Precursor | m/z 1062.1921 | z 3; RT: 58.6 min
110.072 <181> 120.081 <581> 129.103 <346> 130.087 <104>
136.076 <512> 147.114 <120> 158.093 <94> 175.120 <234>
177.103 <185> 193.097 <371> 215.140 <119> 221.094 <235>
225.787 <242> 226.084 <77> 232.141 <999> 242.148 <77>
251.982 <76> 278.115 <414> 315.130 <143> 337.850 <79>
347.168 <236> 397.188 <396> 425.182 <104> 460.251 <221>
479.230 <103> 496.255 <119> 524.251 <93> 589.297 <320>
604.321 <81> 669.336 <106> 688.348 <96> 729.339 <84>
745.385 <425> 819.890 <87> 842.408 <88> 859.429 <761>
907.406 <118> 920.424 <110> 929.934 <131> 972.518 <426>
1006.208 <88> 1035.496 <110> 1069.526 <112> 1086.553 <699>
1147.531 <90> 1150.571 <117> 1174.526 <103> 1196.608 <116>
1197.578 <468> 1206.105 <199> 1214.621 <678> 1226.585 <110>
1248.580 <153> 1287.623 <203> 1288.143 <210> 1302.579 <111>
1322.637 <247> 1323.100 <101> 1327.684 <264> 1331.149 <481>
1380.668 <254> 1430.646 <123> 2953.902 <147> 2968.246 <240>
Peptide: GYGFVSYENREQLENALQNLNGVELDGR (confidence 0.90)
Calculated monoisotopic mass: 3183.5221 Da
Explained intensity: 74%
Bonds covered: 19 of 27
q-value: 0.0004
Neutral mass: 3183.554 Da
Annotation:
y2+	232.141
y8+	859.429
y10+	1086.553
y11+	1214.621
imm(F)	120.081
imm(Y)	136.076
y23++	1331.149
y11-NH3+	1197.578
y9+	972.518
y7+	745.385
b3+	278.115
a4+	397.188
a2+	193.097
y5+	589.297
y12+	1327.684
y24++	1380.668
y23-NH3++	1322.637
y3+	347.168
b2+	221.094
y1+	175.120
y4+	460.251
y22++	1287.623
y21++	1206.105
ENA internal	315.130
b12+	1430.646
a5+	496.255
y11-H2O+	1196.608
y10-NH3+	1069.526
b11+	1302.579
b16-H2O++	920.424
b4+	425.182
y1-NH3+	158.093
b5+	524.251
y8-NH3+	842.408

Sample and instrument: Enzyme used for proteolysis: trypsin. Precursors were fragmented using HCD.